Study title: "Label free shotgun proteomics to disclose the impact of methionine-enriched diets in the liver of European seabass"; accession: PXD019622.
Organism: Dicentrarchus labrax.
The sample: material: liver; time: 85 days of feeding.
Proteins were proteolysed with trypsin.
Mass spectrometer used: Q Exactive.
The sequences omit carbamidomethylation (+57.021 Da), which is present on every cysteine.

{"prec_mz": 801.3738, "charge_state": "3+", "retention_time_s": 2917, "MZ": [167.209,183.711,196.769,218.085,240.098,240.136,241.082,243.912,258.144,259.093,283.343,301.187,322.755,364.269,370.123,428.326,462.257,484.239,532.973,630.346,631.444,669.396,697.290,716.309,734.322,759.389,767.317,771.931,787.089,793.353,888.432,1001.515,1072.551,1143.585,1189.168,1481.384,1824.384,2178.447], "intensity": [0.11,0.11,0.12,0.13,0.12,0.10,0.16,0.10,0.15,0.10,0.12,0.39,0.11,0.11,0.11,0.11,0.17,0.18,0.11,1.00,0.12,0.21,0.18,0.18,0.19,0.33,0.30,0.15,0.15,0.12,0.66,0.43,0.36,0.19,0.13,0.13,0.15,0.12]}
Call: VEKEEEEEEQAAIEEPASVEK
Reliability: 90%
Mods: none
Precursor mass error: -1.0 ppm
Share of listed intensity explained: 48%
Cleavages seen: 7 of 20
Protein match: 'Keratin, type II cytoskeletal 8' (KRT8, E6ZFH1)
Residues: 521-541
Species: Dicentrarchus labrax
Observed mass: 2401.100 Da
Stretches of unproven order: V1-Q10, P16-A17, S18-K21
Peak identities:
* 630.346 = y6
* 888.432 = y8
* 1001.515 = y9
* 1072.551 = y10
* 759.389 = y7
* 1143.585 = y11
* 484.239 = internal PASVE
* 462.257 = y4
* 241.082 = internal EE-H2O
* 258.144 = y2-H2O
* 259.093 = internal EE